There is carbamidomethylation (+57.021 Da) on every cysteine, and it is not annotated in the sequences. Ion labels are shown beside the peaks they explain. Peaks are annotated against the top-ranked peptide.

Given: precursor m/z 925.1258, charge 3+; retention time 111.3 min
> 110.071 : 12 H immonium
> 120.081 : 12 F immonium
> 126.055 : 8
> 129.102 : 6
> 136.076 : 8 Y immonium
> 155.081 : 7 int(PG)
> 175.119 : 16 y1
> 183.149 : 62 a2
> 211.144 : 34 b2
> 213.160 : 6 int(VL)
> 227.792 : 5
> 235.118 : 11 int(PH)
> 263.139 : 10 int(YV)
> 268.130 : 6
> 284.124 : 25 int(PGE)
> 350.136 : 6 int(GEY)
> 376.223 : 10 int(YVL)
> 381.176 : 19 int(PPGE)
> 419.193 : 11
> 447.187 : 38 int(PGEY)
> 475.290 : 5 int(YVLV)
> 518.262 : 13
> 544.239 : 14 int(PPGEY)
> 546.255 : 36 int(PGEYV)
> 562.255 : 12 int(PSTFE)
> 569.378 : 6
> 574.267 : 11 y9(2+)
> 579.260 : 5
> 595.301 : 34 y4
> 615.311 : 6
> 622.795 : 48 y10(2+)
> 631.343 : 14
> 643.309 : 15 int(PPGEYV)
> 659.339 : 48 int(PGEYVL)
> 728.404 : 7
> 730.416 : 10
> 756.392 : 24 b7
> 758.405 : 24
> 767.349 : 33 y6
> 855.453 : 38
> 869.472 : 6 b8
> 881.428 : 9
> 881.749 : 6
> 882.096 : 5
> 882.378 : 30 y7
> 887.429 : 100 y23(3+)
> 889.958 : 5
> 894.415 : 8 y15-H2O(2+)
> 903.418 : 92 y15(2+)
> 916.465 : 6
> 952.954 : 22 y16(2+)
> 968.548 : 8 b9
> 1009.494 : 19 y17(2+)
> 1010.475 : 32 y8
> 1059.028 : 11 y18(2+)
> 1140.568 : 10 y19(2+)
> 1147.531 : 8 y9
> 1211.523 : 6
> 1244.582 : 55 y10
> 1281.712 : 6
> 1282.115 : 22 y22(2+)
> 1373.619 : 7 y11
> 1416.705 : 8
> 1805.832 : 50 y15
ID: LPPGEYVLVPSTFEPHKDGDFCIR, 0.99
Molecular formula: C127H189N31O37S | Mass error: -0.9 ppm | Bonds covered: 15 of 23 | Order not shown by the fragments: P3-E5, P10-F13, G19-D20, F21-I23

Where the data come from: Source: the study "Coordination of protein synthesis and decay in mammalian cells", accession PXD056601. This sample is of Mus musculus origin. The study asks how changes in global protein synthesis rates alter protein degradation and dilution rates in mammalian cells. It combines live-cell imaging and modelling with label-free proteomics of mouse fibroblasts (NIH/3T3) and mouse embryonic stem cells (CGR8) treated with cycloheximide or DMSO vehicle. The peptides come from proteins digested with trypsin. MS2 spectra: HCD, acquired on Orbitrap Exploris 480.